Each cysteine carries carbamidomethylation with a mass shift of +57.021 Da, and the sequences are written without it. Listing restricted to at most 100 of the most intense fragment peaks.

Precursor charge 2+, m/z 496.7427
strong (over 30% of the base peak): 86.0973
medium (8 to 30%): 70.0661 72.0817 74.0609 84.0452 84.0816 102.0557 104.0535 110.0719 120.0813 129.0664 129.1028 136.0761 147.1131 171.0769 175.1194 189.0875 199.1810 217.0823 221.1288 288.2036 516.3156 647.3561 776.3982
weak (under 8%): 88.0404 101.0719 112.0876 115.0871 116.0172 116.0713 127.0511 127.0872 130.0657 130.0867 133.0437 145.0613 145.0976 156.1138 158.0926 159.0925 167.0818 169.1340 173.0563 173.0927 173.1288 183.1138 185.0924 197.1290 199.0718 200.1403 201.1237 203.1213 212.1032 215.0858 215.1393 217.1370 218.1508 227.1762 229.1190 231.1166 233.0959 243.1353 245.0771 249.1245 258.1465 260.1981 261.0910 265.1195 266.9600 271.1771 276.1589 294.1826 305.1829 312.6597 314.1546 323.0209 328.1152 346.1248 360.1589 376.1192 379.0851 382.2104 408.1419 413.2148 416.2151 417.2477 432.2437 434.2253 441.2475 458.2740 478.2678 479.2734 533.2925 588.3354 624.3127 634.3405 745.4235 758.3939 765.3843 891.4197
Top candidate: TDEMVELR (confidence 0.99)
PTMs: none
Elemental formula: C40H69N11O16S
Calculated monoisotopic mass: 991.4644 Da
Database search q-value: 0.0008
Protein match: Heterogeneous nuclear ribonucleoprotein K (HNRNPK, P61978)
Species: Homo sapiens
Precursor neutral mass: 991.471 Da
Residues whose order the peaks leave open: none
Ions assigned:
| m/z | ion |
|---|---|
| 72.08 | V immonium |
| 74.06 | a1+ |
| 84.05 | E-H2O immonium |
| 86.10 | L/I immonium |
| 88.04 | D immonium |
| 102.06 | E immonium |
| 104.05 | M immonium |
| 112.09 | R-NH3 immonium |
| 158.09 | y1-NH3+ |
| 175.12 | y1+ |
| 189.09 | a2+ |
| 199.07 | b2-H2O+ |
| 201.12 | int VE-CO |
| 203.12 | int MV-CO |
| 215.14 | int EL-CO |
| 217.08 | b2+ |
| 229.12 | int VE |
| 231.12 | int MV |
| 233.10 | int EM-CO |
| 243.14 | int EL |
| 245.08 | int DE |
| 261.09 | int EM |
| 271.18 | y2-NH3+ |
| 288.20 | y2+ |
| 328.12 | b3-H2O+ |
| 346.12 | b3+ |
| 360.16 | int EMV |
| 376.12 | int DEM |
| 417.25 | y3+ |
| 516.32 | y4+ |
| 647.36 | y5+ |
| 758.39 | y6-H2O+ |
| 776.40 | y6+ |
| 891.42 | y7+ |

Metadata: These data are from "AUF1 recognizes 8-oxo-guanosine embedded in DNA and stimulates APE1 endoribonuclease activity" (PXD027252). Biological source: Homo sapiens. Digestion was done with trypsin. How were the spectra acquired? On Q Exactive, using HCD.